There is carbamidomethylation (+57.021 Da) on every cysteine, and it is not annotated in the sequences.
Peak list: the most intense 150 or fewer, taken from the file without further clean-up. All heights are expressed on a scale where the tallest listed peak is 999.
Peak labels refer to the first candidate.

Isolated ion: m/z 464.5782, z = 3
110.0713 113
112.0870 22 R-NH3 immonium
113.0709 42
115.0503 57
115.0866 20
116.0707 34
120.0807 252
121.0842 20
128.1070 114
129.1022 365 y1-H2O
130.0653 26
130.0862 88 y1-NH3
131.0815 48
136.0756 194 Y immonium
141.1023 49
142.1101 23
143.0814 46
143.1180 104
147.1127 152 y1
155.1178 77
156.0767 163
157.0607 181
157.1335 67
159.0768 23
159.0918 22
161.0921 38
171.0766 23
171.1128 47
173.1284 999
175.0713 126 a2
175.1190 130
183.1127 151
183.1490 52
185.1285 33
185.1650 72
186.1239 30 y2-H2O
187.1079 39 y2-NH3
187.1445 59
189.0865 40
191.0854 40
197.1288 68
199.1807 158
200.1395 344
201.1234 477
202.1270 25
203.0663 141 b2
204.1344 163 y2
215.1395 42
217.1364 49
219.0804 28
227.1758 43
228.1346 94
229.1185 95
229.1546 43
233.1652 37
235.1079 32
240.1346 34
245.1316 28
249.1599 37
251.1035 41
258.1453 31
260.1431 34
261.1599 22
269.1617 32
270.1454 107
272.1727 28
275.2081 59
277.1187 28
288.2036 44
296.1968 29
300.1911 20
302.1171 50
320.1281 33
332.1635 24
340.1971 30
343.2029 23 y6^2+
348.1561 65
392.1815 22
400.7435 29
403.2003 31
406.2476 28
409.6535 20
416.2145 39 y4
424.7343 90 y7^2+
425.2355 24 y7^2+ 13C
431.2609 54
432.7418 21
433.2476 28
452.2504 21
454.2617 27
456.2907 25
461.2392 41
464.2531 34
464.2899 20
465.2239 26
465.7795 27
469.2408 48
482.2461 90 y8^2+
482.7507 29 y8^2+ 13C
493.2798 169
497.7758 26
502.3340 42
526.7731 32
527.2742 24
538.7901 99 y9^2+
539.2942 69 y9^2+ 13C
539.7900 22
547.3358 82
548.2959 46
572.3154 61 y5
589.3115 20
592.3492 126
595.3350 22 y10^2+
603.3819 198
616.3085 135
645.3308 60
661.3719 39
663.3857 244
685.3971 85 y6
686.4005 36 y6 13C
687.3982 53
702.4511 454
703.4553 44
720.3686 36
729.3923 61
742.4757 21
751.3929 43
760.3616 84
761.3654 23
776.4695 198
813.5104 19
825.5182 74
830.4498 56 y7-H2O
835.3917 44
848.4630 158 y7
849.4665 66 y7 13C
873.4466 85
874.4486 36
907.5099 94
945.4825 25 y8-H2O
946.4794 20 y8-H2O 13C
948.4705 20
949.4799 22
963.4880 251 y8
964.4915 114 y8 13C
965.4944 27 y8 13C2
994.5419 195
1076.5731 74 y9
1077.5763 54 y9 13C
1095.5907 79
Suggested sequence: SDILDYLRPDGK 99%
Monoisotopic mass: 1390.7092 Da | Precursor mass error: +2.5 ppm | Intensity explained: 24% | Backbone bonds with an ion: 9 of 11 | Measured neutral mass: 1390.713 Da | Order not fixed by the main ion series: S1-D2, P9-D10

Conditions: Digested with trypsin. Instrument and fragmentation method: Orbitrap Exploris 480, HCD.